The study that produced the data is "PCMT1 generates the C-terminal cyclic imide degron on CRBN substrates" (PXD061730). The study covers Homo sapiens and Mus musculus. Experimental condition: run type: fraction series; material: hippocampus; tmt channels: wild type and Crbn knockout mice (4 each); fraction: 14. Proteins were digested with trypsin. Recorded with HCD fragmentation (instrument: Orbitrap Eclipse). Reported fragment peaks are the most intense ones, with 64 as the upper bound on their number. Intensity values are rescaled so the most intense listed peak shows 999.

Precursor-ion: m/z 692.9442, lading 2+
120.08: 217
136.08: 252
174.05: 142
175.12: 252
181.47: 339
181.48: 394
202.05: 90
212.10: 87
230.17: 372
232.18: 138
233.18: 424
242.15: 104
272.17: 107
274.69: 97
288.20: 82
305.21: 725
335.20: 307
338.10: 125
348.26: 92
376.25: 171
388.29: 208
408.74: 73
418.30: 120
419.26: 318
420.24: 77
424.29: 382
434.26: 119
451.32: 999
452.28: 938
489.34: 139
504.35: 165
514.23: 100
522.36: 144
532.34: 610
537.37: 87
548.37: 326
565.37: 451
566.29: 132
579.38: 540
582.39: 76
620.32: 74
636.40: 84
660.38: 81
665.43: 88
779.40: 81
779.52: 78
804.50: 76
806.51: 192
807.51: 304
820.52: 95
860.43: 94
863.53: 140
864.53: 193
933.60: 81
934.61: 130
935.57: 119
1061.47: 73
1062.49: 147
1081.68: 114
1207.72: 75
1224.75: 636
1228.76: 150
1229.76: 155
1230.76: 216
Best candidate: (+304.21)-FLQLGAK(+304.21) (tentative, 60%); something else (tentative, 40%)
Identified fragments:
120.08 imm. F
242.15 int(LGA)
305.21 tag ion
424.29 a1
451.32 y1
452.28 b1
504.35 y2-H2O
522.36 y2
537.37 a2
565.37 b2
579.38 y3
665.43 a3
806.51 b4
820.52 y5
863.53 b5
933.60 y6